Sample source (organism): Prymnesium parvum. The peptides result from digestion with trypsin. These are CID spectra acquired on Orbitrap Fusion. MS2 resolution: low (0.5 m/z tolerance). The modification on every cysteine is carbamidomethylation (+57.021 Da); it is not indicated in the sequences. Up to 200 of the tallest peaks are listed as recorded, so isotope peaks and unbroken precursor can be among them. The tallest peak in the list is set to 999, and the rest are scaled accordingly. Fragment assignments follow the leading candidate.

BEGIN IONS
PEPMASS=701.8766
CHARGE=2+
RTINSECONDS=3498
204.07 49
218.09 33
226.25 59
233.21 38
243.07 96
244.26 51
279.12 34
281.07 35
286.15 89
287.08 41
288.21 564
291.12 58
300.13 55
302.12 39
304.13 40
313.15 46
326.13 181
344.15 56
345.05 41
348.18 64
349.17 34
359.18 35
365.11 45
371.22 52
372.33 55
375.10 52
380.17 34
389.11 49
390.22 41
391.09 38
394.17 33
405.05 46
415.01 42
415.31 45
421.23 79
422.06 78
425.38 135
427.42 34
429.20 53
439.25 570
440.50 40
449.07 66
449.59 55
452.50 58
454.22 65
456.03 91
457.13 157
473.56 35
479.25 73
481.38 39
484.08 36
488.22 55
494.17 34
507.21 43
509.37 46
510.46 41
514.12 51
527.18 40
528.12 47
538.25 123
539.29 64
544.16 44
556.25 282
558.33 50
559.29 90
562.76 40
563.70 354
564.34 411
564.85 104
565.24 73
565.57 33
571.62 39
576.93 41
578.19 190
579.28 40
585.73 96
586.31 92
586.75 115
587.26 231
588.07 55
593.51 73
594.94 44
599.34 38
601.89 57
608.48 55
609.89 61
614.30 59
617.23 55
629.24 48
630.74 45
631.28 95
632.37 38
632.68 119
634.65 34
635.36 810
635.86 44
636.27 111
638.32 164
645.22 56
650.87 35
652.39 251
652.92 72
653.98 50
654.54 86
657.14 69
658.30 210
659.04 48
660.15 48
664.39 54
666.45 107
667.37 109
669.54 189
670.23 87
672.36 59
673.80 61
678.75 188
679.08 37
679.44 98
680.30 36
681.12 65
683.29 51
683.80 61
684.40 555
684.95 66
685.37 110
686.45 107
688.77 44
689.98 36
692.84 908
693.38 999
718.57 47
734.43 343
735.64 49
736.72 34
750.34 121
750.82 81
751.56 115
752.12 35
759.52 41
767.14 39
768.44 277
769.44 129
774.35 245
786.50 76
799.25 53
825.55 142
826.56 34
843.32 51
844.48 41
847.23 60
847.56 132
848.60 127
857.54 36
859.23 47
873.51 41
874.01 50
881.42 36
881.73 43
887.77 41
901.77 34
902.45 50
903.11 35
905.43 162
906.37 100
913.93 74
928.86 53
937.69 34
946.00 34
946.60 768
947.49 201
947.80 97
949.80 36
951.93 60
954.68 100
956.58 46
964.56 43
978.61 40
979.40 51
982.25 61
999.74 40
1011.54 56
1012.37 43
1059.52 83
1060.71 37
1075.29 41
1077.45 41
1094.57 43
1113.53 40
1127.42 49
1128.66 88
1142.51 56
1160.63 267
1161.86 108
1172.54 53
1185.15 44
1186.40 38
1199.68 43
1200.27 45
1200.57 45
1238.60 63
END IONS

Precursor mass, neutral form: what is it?
1401.739 Da, found by subtracting 1.00728 from the m/z and multiplying the difference by 2.

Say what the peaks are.
204.07 [y2]; 291.12 [y3]; 348.18 [y4]; 578.19 [y6]; 635.36 [y7]; 734.43 [y8]; 847.56 [y9]; 946.60 [y10]; 1059.52 [y11]; 1160.63 [y12]; 243.07 [b2]; 344.15 [b3]; 457.13 [b4]; 556.25 [b5]; 669.54 [b6]; 768.44 [b7]; 825.55 [b8]; 954.68 [b9]; 1199.68 [b12]; 326.13 [b3-H2O]; 439.25 [b4-H2O]; 538.25 [b5-H2O]; 652.39 [b6-NH3]; 750.34 [b7-H2O]; 1094.57 [b11-H2O]; 692.84 [precursor-H2O 2+]; 579.28 [y6 M+1]; 769.44 [b7 M+1]; 826.56 [b8 M+1]; 947.49 [y10 M+1]; 1060.71 [y11 M+1]

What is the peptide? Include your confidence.
NQTIVLVGETGSGK (prob. 99%)